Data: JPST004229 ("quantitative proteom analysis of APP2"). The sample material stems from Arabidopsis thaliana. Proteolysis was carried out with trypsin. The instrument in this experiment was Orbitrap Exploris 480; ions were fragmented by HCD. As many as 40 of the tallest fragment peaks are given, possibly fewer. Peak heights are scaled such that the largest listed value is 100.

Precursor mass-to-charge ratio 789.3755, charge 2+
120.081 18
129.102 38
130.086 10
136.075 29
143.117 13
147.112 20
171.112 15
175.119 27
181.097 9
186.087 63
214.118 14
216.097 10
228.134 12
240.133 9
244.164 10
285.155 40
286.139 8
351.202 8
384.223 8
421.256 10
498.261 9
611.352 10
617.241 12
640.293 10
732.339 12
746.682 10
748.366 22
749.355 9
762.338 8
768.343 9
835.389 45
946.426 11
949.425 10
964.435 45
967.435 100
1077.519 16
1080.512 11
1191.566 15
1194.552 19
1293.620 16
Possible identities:
1. VADTNLESPDDFVR, probability 99%
Mods: none | Monoisotopic mass: 1576.7369 Da | Precursor error: -0.3 ppm | Explained intensity: 32% | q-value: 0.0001 | Precursor neutral mass: 1576.736 Da | Residues the ladder does not order: V1-A2, P9-D11, F12-V13
Peak annotations:
| m/z | ion |
|---|---|
| 120.081 | imm. F |
| 143.117 | a2 |
| 171.112 | b2 |
| 175.119 | y1 |
| 286.139 | b3 |
| 421.256 | y3 |
| 748.366 | y6 |
| 835.389 | y7 |
| 946.426 | y8-H2O |
| 964.435 | y8 |
| 1077.519 | y9 |
| 1191.566 | y10 |
Probable second peptide in the scan: ANVVNIPTESSDGFK (2+, m/z 789.39): y1 147.112, b2 186.087, b3 285.155, y3 351.202, b4 384.223, b6 611.352, y6 640.293, y9 967.435, y10 1080.512